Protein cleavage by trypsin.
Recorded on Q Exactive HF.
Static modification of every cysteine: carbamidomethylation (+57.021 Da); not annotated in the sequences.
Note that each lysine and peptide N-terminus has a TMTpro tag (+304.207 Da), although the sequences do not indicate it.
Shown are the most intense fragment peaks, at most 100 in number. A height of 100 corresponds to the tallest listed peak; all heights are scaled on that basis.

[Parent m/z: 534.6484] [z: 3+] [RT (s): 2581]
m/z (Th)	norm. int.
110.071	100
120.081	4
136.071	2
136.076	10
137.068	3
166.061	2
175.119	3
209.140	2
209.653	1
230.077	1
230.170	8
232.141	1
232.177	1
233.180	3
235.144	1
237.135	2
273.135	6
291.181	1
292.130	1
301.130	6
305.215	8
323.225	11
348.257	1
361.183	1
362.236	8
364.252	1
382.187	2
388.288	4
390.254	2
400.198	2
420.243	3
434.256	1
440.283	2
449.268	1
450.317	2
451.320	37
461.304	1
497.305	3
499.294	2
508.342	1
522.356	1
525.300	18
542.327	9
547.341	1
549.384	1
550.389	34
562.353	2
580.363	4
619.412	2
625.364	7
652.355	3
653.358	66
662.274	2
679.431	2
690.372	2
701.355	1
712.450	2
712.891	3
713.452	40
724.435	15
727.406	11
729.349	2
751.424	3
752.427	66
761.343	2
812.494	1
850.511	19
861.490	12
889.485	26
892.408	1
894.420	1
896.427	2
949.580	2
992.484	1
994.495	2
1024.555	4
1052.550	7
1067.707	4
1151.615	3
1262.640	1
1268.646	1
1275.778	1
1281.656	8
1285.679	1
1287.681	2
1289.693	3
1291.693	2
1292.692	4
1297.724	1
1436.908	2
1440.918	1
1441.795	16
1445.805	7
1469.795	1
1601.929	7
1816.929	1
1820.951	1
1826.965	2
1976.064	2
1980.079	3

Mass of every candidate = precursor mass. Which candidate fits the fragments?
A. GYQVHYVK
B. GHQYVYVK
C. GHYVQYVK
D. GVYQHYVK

Option A.

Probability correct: 99%
Fragment matches: Imm-H at 110.071, b3 at 653.358, b4 at 752.427, y3 at 713.452, y1 at 451.320, y2 at 550.389, b5 at 889.485, y4 at 850.511, b2 at 525.300, a4 at 724.435, a5 at 861.490, Imm-Y at 136.076, cleaved tag at 305.215, b1 at 362.236, b6 at 1052.550, parent at 1601.929, a3 at 625.364, internal-HY at 301.130, internal-HY-CO at 273.135, a6 at 1024.555, a2 at 497.305, b7 at 1151.615, y5 at 949.580, internal-VHY at 400.198, internal-VH-CO at 209.140, internal-VH at 237.135, internal-YQ at 292.130